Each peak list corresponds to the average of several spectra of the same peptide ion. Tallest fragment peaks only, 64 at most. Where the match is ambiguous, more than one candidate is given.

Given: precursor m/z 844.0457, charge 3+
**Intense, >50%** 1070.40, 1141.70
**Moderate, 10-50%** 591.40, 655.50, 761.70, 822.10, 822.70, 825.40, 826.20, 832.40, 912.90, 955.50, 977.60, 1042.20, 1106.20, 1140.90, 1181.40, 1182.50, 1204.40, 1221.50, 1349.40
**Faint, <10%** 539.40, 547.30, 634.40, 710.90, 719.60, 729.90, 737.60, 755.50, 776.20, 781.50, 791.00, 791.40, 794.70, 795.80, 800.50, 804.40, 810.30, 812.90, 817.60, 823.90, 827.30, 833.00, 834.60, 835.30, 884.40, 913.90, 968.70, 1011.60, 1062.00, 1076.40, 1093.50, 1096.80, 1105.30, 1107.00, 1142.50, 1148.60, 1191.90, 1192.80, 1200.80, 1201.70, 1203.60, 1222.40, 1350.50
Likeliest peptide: FTAAGEECGNIQKPEACFSPESSK, near certain, 99%
PTMs: none
Formula: C107H164N28O39S2
Share of listed intensity explained: 62%
Taxon: Rattus norvegicus
Peak assignments: 547.30 (y5), 634.40 (y6), 781.50 (y7), 884.40 (y8), 955.50 (y9), 1181.40 (y11), 591.40 (y11++), 655.50 (y12++), 719.60 (y13++), 776.20 (y14++), 833.00 (y15++), 912.90 (y17++), 977.60 (y18++), 1042.20 (y19++), 1070.40 (y20++), 1106.20 (y21++), 1141.70 (y22++), 761.70 (y22+++), 1093.50 (b11), 1221.50 (b12), 1349.40 (b13), 1076.40 (b11-NH3), 1182.50 (y11 iso1), 1222.40 (b12 iso1), 1350.50 (b13 iso1)

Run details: organism=Rattus norvegicus. Ion dissociation was performed by CID. Low-resolution MS/MS; allow 0.5 m/z on fragment masses.